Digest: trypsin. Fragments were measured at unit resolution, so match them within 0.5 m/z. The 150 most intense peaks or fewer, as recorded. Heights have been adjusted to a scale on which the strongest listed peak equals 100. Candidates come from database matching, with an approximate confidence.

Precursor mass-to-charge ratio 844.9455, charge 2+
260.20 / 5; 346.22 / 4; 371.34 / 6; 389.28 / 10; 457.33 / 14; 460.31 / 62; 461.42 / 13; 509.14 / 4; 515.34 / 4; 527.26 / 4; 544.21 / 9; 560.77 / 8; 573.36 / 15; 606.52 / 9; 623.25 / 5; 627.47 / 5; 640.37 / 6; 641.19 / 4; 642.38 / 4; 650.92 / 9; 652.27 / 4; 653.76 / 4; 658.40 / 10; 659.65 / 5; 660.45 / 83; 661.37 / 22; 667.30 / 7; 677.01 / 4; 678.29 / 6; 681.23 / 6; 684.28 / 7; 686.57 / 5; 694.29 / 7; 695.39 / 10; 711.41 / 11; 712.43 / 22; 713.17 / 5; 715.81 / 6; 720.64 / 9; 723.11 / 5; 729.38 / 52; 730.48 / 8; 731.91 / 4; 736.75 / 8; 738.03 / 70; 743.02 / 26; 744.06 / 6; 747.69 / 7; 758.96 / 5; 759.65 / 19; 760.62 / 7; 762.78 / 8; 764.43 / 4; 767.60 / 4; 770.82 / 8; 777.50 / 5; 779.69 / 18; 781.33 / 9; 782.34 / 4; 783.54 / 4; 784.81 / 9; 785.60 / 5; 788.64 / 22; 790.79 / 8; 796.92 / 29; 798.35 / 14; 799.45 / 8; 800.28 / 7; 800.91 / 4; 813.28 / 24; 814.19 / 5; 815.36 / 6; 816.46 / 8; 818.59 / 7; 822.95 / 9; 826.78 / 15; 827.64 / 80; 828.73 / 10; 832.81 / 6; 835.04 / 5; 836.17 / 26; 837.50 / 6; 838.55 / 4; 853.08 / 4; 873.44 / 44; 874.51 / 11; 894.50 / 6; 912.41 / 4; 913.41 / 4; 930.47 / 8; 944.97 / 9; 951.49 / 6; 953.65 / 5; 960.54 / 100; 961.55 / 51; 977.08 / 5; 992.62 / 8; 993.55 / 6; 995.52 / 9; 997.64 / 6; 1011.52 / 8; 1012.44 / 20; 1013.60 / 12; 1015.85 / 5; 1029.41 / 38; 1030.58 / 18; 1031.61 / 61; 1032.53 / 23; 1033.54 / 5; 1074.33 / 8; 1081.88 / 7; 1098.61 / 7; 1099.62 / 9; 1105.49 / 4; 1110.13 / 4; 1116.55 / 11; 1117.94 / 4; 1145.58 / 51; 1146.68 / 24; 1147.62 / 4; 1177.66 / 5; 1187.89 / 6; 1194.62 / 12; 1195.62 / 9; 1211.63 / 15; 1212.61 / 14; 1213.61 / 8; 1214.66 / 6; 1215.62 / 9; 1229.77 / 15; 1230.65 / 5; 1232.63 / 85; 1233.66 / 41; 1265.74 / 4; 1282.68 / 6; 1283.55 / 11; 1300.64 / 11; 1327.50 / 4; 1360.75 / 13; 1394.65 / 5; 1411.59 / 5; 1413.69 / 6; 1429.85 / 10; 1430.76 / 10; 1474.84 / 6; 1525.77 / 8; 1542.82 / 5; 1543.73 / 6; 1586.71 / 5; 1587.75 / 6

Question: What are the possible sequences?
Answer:
1) ITNQSNASNVSIAEIK (99%)

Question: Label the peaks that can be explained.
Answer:
- y2, 260.20
- y3, 389.28
- b4, 457.33
- y4, 460.31
- y4 iso1, 461.42
- b5-NH3, 527.26
- b5, 544.21
- y5, 573.36
- b6-H2O, 640.37
- y6-H2O, 642.38
- b6, 658.40
- y6, 660.45
- y6 iso1, 661.37
- b7-H2O, 711.41
- b7-NH3, 712.43
- b7, 729.38
- b7 iso1, 730.48
- y14(2+), 738.03
- y15(2+), 788.64
- b8-H2O, 798.35
- b8, 816.46
- prec-H2O(2+), 836.17
- y8, 873.44
- y8 iso1, 874.51
- b9-H2O, 912.41
- b9-NH3, 913.41
- b9, 930.47
- y9, 960.54
- y9 iso1, 961.55
- b10-H2O, 1011.52
- b10-NH3, 1012.44
- b10, 1029.41
- b10 iso1, 1030.58
- y10, 1031.61
- y10 iso1, 1032.53
- b11-H2O, 1098.61
- b11, 1116.55
- y11, 1145.58
- y11 iso1, 1146.68
- b12-H2O, 1211.63
- y12-NH3, 1215.62
- b12, 1229.77
- b12 iso1, 1230.65
- y12, 1232.63
- y12 iso1, 1233.66
- b13-H2O, 1282.68
- b13-NH3, 1283.55
- b13, 1300.64
- y13, 1360.75
- b14, 1429.85
- b14 iso1, 1430.76
- y14, 1474.84
- b15-NH3, 1525.77
- b15, 1542.82

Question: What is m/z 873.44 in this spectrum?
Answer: m/z 873.44 represents y8, namely the last 8 residues (NVSIAEIK), charge 1+.

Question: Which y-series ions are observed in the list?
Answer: y2, y3, y4, y5, y6, y8, y9, y10, y11, y12, y13, y14 and y15.

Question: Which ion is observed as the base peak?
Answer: Peak m/z 960.54 -> y9: the last 9 residues (SNVSIAEIK), charge 1+.